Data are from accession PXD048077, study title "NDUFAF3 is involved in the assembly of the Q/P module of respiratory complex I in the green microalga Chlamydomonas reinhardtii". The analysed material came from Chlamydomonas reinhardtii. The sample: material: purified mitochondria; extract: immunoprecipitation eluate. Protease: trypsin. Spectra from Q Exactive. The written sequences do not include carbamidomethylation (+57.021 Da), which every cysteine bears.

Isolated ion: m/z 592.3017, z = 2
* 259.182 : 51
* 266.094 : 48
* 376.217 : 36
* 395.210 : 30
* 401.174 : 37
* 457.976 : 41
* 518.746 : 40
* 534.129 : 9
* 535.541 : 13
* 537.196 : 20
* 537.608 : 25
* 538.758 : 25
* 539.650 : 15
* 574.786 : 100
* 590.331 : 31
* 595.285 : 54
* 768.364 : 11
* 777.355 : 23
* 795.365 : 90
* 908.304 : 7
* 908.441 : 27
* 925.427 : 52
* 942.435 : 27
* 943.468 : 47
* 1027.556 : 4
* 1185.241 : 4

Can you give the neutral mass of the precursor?
1182.589 Da, found by subtracting 1.00728 from the m/z and multiplying the difference by 2.

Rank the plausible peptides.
{"LQH[Oxidation]EAEALEK": "probable, 90%"}

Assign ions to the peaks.
395.210 = b3, 595.285 = b5, 777.355 = b7-H2O, 795.365 = b7, 908.441 = b8, 925.427 = y8-NH3, 942.435 = y8

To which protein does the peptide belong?
Uncharacterized protein (CHLRE_06g293850v5, A8JFK6), residues 267 to 276.

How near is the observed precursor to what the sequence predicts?
From the calculated m/z, 592.3013, an error of +0.7 ppm follows.

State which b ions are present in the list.
b3, b5, b7 and b8.